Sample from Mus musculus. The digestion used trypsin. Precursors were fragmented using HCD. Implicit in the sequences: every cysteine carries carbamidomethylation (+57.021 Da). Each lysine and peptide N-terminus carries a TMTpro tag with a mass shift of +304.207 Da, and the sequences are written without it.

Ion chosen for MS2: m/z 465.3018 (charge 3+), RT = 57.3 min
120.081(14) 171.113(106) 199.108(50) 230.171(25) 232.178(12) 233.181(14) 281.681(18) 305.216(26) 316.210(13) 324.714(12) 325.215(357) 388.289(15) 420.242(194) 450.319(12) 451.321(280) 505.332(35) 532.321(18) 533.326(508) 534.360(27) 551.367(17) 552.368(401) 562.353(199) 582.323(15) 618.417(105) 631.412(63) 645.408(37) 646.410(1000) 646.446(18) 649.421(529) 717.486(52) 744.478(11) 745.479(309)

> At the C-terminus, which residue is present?
K (lysine).

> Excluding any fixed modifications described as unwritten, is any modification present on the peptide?
Negative.

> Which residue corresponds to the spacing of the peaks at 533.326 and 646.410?
The gap amounts to 113.084; the matching residue is leucine or isoleucine (L/I) at residue mass 113.084.

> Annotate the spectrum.
171.113  int(PT-CO)
199.108  int(PT)
305.216  intact tag
316.210  y3-H2O^2
325.215  y3^2
420.242  b1
451.321  y1
505.332  a2
533.326  b2
534.360  y2-H2O
552.368  y2
618.417  a3
631.412  y3-H2O
646.410  b3
649.421  y3
717.486  a4
745.479  b4

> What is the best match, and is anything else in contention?
DLLVPTK
ID confidence: 98%
Other possibilities: -

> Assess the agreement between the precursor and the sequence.
m/z (calc) = 465.3019; error = -0.1 ppm.